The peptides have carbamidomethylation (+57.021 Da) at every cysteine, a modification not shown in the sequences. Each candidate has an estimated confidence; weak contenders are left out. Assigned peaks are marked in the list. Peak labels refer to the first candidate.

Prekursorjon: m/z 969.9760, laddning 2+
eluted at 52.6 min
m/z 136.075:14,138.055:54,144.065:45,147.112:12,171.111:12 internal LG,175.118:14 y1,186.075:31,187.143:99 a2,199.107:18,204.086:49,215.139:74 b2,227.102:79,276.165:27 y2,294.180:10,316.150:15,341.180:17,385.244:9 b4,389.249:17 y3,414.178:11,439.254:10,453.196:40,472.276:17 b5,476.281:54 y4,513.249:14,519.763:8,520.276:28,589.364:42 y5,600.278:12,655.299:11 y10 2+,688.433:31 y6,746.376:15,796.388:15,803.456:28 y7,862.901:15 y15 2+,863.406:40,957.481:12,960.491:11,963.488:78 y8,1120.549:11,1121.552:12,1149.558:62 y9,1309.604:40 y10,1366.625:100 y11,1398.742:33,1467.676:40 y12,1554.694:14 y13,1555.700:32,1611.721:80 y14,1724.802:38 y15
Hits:
1. TILGSTGCWCDVLSLTR	confident, 99%
Elemental formula: C82H135N23O27S2; Theoretical neutral mass: 1937.9339 Da; Bond coverage: 15 of 16; Measured neutral mass: 1937.937 Da; Residues the ladder does not order: T1-I2

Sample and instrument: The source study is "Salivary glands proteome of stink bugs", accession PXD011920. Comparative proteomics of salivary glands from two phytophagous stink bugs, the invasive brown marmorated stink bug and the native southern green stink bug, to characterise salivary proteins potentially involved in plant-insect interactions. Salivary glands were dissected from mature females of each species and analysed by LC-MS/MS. The sample: material: salivary glands (mature females); extract: soluble protein, trypsin digest. Peptides were produced with trypsin as the protease. For these measurements the instrument was Q Exactive Plus.